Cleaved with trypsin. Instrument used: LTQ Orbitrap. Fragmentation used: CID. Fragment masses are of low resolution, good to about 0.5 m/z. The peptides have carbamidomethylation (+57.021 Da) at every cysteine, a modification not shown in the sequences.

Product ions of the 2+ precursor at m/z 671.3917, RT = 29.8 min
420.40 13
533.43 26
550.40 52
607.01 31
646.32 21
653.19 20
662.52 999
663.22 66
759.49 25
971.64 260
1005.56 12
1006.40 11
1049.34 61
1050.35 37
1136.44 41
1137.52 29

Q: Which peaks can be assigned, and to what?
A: 662.52 = precursor-H2O 2+, 971.64 = y9, 550.40 = y10 2+, 607.01 = y11 2+, 533.43 = y5, 759.49 = y7, 646.32 = y6, 420.40 = y4

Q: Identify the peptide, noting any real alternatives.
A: ELKPDLIIASSR
Assignment confidence: secure, 99%